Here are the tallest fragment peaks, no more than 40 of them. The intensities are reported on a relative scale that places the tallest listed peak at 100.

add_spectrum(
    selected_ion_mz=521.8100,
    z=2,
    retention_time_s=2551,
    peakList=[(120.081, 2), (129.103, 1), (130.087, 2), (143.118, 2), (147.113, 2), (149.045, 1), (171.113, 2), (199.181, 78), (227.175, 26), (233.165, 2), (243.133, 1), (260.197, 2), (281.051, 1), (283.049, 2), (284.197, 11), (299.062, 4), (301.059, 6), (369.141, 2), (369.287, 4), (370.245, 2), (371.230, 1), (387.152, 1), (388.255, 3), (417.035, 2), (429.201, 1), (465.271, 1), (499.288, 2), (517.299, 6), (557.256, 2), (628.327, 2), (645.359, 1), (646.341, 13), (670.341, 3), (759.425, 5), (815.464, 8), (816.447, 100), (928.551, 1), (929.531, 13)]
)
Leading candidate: ILGLEQ(+0.98)QLK - 0.99
Molecular formula: C47H83N11O15
Calculated mass: 1041.6070 Da
Matched intensity: 87%
Cleavages seen: 8 of 8
Protein's organism: Homo sapiens
Stretches of unproven order: none
Peak annotations: y1-H2O = 129.103 | y1-NH3 = 130.087 | int LG-CO = 143.118 | y1 = 147.113 | int LG = 171.113 | a2 = 199.181 | b2 = 227.175 | int LE = 243.133 | y2 = 260.197 | b3 = 284.197 | int EQ(+0.98)Q-H2O = 369.141 | y3-H2O = 370.245 | y3-NH3 = 371.230 | int EQ(+0.98)Q = 387.152 | y3 = 388.255 | int GLEQ(+0.98) = 429.201 | y8 2+ = 465.271 | y4-H2O = 499.288 | y4 = 517.299 | y5-H2O = 628.327 | y5 = 646.341 | y6 = 759.425 | y7 = 816.447 | y8 = 929.531

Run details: Species sampled: Homo sapiens. Digestion was done with trypsin. Fragmented by HCD.